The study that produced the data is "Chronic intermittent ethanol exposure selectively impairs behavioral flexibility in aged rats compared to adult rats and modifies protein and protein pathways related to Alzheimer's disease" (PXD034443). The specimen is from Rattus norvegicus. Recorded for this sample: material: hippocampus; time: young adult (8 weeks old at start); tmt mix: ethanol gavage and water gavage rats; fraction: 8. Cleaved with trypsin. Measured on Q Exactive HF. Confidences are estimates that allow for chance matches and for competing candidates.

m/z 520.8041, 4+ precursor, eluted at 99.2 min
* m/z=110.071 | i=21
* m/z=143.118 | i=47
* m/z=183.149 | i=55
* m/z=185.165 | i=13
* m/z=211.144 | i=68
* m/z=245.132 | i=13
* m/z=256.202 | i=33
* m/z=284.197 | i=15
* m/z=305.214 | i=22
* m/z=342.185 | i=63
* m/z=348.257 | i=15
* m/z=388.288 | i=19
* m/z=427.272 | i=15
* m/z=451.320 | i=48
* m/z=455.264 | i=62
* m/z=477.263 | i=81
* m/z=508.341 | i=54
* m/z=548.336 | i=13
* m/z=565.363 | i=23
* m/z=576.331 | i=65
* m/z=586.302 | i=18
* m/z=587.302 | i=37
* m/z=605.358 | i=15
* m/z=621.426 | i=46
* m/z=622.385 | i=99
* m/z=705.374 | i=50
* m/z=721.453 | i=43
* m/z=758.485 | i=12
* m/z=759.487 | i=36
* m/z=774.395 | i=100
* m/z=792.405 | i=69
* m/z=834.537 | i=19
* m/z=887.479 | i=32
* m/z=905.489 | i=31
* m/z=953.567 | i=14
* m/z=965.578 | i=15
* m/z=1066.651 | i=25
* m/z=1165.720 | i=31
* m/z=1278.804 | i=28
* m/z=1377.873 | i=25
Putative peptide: (tmtpro)-GDVESIPIMLVGNK(tmtpro)
Probability correct: 0.99
Mods: a TMTpro tag on the N-terminus and a TMTpro tag on K14 | Precursor mass error: -1.1 ppm | Matched intensity: 62% | Cleavages seen: 11 of 13 | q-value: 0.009
Peak labels:
* m/z=110.071 | i=21 | ion=none
* m/z=143.118 | i=47 | ion=none
* m/z=183.149 | i=55 | ion=int(IP-CO)
* m/z=185.165 | i=13 | ion=none
* m/z=211.144 | i=68 | ion=int(IP)
* m/z=245.132 | i=13 | ion=int(IM)
* m/z=256.202 | i=33 | ion=none
* m/z=284.197 | i=15 | ion=none
* m/z=305.214 | i=22 | ion=tag ion
* m/z=342.185 | i=63 | ion=int(PIM)
* m/z=348.257 | i=15 | ion=none
* m/z=388.288 | i=19 | ion=none
* m/z=427.272 | i=15 | ion=none
* m/z=451.320 | i=48 | ion=y1
* m/z=455.264 | i=62 | ion=none
* m/z=477.263 | i=81 | ion=b2
* m/z=508.341 | i=54 | ion=none
* m/z=548.336 | i=13 | ion=a3
* m/z=565.363 | i=23 | ion=y2
* m/z=576.331 | i=65 | ion=b3
* m/z=586.302 | i=18 | ion=none
* m/z=587.302 | i=37 | ion=none
* m/z=605.358 | i=15 | ion=y3-NH3
* m/z=621.426 | i=46 | ion=none
* m/z=622.385 | i=99 | ion=y3
* m/z=705.374 | i=50 | ion=b4
* m/z=721.453 | i=43 | ion=y4
* m/z=758.485 | i=12 | ion=none
* m/z=759.487 | i=36 | ion=none
* m/z=774.395 | i=100 | ion=b5-H2O
* m/z=792.405 | i=69 | ion=b5
* m/z=834.537 | i=19 | ion=y5
* m/z=887.479 | i=32 | ion=b6-H2O
* m/z=905.489 | i=31 | ion=b6
* m/z=953.567 | i=14 | ion=none
* m/z=965.578 | i=15 | ion=y6
* m/z=1066.651 | i=25 | ion=none
* m/z=1165.720 | i=31 | ion=none
* m/z=1278.804 | i=28 | ion=none
* m/z=1377.873 | i=25 | ion=none